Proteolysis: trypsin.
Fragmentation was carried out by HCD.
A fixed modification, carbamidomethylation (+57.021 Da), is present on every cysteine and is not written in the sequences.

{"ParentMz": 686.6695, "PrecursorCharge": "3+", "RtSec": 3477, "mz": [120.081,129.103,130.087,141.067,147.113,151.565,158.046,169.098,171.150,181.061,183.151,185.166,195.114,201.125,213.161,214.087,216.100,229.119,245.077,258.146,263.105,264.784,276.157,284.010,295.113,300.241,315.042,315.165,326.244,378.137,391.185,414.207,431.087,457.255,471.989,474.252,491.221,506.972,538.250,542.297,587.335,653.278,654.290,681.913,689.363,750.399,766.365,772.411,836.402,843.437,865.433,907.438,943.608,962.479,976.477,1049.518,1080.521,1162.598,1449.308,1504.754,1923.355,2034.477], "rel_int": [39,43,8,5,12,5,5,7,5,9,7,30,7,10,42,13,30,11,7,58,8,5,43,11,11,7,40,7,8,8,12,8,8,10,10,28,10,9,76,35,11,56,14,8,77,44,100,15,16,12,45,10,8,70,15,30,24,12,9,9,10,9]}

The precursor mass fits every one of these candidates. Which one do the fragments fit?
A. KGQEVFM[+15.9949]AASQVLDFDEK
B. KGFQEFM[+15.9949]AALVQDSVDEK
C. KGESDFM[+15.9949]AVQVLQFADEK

Pick A, KGQEVFM[+15.9949]AASQVLDFDEK. Count of matched b and y ions: 12 for A, 3 for B and 5 for C.

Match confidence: 99%
Peak identities: 120.081: imm. F, 129.103: y1-H2O+, 130.087: y1-NH3+, 147.113: y1+, 169.098: b2-NH3+, 185.166: int VL-CO, 201.125: int EV-CO, 213.161: int VL, 216.100: int SQ, 229.119: int EV, 245.077: int DE, 258.146: y2-H2O+, 263.105: int DF, 276.157: y2+, 295.113: int FM[+15.9949], 315.165: int SQV, 391.185: y3+, 538.250: y4+, 542.297: b5+, 653.278: y5+, 689.363: b6+, 766.365: y6+, 836.402: b7+, 843.437: b8-CH4SO+, 865.433: y7+, 907.438: b8+, 976.477: y8-NH3+, 1080.521: y9+